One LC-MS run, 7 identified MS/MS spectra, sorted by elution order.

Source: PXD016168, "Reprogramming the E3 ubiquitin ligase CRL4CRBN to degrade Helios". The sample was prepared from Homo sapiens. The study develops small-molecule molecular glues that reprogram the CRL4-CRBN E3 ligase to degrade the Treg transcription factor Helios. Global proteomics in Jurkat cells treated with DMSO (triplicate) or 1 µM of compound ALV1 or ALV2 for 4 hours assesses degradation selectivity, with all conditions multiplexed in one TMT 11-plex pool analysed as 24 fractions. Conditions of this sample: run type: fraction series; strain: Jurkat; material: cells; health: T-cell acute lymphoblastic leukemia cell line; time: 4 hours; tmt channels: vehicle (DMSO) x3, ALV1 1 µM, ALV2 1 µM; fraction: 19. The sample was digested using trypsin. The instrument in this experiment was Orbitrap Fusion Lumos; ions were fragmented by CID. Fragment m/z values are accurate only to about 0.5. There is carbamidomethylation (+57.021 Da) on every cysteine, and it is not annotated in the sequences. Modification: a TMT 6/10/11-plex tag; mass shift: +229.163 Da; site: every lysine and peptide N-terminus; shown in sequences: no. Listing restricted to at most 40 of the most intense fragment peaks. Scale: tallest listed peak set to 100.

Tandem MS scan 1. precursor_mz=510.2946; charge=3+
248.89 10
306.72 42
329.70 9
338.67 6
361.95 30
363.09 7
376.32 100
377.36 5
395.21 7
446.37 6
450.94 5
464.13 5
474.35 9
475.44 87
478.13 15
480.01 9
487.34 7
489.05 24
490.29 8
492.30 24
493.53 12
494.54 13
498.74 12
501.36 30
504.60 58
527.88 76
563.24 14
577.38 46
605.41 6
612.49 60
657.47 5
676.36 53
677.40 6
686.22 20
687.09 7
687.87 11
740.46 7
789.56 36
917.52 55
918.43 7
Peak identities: 376.32: y1, 475.44: y2, 527.88: b7++, 612.49: y3, 504.60: parent-H2O+++, 917.52: b6, 676.36: b4, 577.38: a3 or b8++, 789.56: b5, 329.70: b4-H2O++, 740.46: y4, 395.21: b5++, 918.43: b6 13C, 338.67: b4++, 677.40: b4 13C, 605.41: b3, 377.36: y1 13C
Candidate sequences:
1) QCSALQHVK	99%
Modifications: only the fixed ones
Molecular formula: C60[13C]8H115N17[15N]2O18S
Organism: Homo sapiens

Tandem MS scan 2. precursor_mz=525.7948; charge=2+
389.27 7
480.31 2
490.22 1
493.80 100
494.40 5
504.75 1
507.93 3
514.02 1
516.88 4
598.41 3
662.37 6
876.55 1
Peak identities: 389.27: y3, 662.37: b4, 516.88: parent-H2O++, 876.55: b6
Candidate sequences:
1) LGM(+15.99)DLTR	90%
Modifications: oxidation on M3
Molecular formula: C41[13C]4H80N11[15N]O14S
Organism: Homo sapiens

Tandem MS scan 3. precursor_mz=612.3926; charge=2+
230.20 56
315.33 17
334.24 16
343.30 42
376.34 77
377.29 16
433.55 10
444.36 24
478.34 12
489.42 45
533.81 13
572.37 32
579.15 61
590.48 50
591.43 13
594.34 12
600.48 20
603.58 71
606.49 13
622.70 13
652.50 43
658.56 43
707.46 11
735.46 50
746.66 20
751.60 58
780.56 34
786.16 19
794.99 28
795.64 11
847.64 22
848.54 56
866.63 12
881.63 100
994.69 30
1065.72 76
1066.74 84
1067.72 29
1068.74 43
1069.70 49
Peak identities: 376.34: y1, 603.58: parent-H2O++, 848.54: b6, 735.46: b5, 489.42: y2, 847.64: y6, 746.66: y5, 377.29: b1, 478.34: b2, 707.46: a5
Candidate sequences:
1) FTSGIIK	98%
Modifications: only the fixed ones
Molecular formula: C52[13C]8H100N10[15N]2O14
Organism: Homo sapiens

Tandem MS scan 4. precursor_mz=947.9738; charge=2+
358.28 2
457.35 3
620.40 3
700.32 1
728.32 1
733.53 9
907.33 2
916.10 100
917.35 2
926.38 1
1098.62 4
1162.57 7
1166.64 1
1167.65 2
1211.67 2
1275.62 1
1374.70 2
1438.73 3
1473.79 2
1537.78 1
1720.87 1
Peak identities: 733.53: b4, 1162.57: y9, 620.40: b3, 1438.73: y11, 457.35: b2, 358.28: b1, 1275.62: y10, 1537.78: y12, 1720.87: b12
Candidate sequences:
1) QVYLPM(+15.99)SYCYAVR	90%
Modifications: oxidation on M6
Molecular formula: C83[13C]4H132N19[15N]O23S2
Organism: Homo sapiens

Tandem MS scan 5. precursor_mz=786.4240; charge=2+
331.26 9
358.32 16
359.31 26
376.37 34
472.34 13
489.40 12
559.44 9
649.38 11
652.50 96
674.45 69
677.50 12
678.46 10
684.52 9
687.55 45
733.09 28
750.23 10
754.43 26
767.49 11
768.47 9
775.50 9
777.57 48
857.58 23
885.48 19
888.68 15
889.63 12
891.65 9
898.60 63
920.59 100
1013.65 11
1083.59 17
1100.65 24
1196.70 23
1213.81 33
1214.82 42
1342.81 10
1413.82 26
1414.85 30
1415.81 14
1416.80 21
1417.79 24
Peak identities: 920.59: b6, 652.50: y3, 674.45: b4, 898.60: y5, 777.57: parent-H2O++, 376.37: y1, 1213.81: y8, 359.31: b1, 1100.65: y7, 1196.70: b8, 1083.59: b7, 358.32: y1-H2O, 472.34: b2, 489.40: y2, 767.49: y4, 1013.65: y6, 559.44: b3, 331.26: a1
Candidate sequences:
1) ELSDMDYLK	99%
Modifications: only the fixed ones
Molecular formula: C64[13C]8H116N12[15N]2O22S
Organism: Homo sapiens

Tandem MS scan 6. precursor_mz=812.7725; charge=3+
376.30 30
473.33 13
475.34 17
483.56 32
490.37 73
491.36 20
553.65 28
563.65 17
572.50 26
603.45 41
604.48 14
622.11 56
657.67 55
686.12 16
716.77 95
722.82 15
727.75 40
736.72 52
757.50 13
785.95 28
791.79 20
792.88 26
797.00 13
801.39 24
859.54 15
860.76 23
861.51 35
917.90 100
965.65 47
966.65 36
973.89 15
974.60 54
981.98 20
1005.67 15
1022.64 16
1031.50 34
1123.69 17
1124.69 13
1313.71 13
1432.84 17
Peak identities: 917.90: b14++, 716.77: b11++ or y4, 490.37: y2, 603.45: y3, 1031.50: b16++, 376.30: y1, 860.76: b13++, 491.36: y2 13C, 973.89: b15++, 1005.67: y6, 604.48: y3 13C, 757.50: b5, 473.33: y2-NH3
Candidate sequences:
1) QLSAQGQM(+15.99)TQLCELINK	90%
Modifications: oxidation on M8
Molecular formula: C97[13C]8H180N26[15N]2O33S2
Organism: Homo sapiens

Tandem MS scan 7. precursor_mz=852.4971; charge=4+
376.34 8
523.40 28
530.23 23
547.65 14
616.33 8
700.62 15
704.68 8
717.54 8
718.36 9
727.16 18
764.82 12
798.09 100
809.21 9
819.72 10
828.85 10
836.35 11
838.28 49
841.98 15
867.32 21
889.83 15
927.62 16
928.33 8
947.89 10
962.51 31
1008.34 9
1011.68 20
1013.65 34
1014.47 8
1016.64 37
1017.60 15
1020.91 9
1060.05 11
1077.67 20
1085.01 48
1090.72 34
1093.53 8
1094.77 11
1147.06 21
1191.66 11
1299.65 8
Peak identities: 798.09: y16+++, 838.28: y12++, 1016.64: b8 or y13++, 962.51: b22+++, 523.40: y2, 867.32: b12++, 1147.06: y15++, 727.16: y14+++, 547.65: y7++, 764.82: y15+++, 836.35: y17+++, 1093.53: y7, 616.33: b4, 717.54: b5, 376.34: y1
Candidate sequences:
1) ALAMTALDVIFKPELLEGIREDFK	90%
Modifications: only the fixed ones
Molecular formula: C149[13C]12H263N32[15N]3O42S
Organism: Homo sapiens